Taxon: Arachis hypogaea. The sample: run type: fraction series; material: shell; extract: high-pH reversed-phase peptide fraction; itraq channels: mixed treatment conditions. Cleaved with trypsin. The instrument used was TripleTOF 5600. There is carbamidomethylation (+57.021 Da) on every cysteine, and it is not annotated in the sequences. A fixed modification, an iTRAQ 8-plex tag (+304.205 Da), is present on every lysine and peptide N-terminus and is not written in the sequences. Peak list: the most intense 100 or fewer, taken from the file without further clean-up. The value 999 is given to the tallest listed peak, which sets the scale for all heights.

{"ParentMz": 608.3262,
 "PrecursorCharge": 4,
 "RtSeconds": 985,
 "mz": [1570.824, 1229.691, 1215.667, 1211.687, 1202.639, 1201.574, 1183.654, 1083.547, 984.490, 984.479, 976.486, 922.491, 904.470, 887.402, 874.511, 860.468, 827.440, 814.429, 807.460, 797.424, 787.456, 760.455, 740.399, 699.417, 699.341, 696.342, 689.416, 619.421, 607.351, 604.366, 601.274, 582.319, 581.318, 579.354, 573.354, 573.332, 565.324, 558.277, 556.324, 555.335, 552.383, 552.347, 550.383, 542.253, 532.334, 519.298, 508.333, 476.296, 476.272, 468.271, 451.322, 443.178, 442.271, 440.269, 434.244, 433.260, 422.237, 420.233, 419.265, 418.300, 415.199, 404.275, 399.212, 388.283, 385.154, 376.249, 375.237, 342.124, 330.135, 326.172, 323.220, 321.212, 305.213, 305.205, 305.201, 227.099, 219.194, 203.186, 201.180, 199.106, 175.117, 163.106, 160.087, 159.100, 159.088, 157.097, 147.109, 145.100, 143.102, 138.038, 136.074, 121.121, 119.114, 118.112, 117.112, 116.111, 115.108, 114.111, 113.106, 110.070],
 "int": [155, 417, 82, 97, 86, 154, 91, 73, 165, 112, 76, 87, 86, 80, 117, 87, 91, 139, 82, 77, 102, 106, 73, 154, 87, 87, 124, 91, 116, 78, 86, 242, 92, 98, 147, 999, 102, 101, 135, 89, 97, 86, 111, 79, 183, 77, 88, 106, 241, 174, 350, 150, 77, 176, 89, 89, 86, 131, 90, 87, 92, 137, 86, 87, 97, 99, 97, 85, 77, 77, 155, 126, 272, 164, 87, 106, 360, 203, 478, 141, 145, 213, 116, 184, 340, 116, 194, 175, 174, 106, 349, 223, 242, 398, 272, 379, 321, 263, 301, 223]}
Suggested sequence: YNNTKPEDTWPTISR
Conf.: 99%
Chemical formula: C94[13C]14H168N28[15N]2O33 | Precursor mass error: -1.8 ppm | Share of listed intensity explained: 42% | Bonds covered: 9 of 14 | Source protein: Uncharacterized protein (Ahy_A05g021779, A0A445CYG4) | Position in protein: 324-338 | Protein's organism: Arachis hypogaea | Precursor neutral mass: 2429.276 Da
Peaks accounted for: 113.106 [reporter], 114.111 [reporter], 115.108 [reporter], 116.111 [reporter], 117.112 [reporter], 118.112 [reporter], 119.114 [reporter], 121.121 [reporter], 136.074 [imm Y], 159.088 [imm W], 175.117 [y1], 305.213 [tag ion], 375.237 [y3], 443.178 [int(PEDT)], 468.271 [b1], 476.272 [y4], 555.335 [y5-H2O], 573.332 [y5], 582.319 [b2], 797.424 [b4], 827.440 [b9-H2O²⁺], 860.468 [y7], 1201.574 [y10], 1211.687 [b5-H2O], 1229.691 [b5], 1570.824 [b8]